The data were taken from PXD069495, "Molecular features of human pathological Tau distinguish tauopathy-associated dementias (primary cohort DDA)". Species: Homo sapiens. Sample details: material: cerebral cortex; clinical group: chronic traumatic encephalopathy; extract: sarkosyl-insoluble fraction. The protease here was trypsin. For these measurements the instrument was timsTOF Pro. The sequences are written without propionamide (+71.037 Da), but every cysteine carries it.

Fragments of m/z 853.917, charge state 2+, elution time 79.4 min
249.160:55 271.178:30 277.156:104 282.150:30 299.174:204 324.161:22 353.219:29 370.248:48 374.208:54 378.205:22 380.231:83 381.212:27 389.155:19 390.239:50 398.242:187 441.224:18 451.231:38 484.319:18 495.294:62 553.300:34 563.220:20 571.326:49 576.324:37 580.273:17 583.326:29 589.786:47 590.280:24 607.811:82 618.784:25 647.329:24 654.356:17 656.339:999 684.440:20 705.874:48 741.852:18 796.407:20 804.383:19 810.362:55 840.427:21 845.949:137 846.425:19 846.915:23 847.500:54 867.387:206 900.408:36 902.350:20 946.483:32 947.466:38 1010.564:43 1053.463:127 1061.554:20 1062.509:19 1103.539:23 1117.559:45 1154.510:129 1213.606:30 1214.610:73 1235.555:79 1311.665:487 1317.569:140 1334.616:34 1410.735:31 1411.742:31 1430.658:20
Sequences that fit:
- YLIYTWGTEEFER	0.99
Modified residues: none; Explained intensity: 23%; Cleavages seen: 8 of 12; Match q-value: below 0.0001; Protein match: Cytochrome b-c1 complex subunit 8 (UQCRQ, O14949); Location: 57-69; Taxon: Homo sapiens; Termini: one end was not made by the enzyme; Order taken from the database: Y1-L2, T8-E9, F11-R13
Fragment assignments:
mz,ion
867.387,y7
1317.569,y10
1154.510,y9
1053.463,y8
277.156,b2
249.160,a2
810.362,y6
390.239,b3
451.231,y3
553.300,b4
378.205,int. IYT
840.427,b6
1430.658,y11
580.273,y4
654.356,b5